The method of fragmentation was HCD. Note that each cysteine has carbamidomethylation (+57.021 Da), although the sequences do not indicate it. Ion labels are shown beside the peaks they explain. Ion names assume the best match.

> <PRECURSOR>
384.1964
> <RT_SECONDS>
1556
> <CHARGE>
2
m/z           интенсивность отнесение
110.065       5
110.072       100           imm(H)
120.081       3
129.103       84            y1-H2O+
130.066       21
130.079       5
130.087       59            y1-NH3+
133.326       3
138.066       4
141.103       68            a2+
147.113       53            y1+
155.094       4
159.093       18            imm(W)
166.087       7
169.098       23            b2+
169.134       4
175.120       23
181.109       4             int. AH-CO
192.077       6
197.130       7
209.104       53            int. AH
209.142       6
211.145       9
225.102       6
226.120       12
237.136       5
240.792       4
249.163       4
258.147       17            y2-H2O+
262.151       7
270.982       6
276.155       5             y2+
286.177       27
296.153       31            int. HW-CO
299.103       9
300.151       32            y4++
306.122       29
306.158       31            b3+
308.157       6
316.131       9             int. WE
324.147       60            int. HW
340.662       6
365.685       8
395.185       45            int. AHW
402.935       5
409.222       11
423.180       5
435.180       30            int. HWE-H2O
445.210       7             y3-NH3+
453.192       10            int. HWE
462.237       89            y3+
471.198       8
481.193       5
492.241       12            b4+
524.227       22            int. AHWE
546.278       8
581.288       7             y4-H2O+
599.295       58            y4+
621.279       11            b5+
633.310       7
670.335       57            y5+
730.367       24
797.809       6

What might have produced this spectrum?
PAHWEK, near certain

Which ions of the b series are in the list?
b2, b3, b4 and b5.

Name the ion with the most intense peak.
The peak at m/z 110.072 is the ion imm(H), which here means the immonium ion of histidine.

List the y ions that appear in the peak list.
y1, y2, y3, y4 and y5.

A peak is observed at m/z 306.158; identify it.
The m/z 306.158 peak is b3+, meaning the first 3 residues (PAH), charge 1+.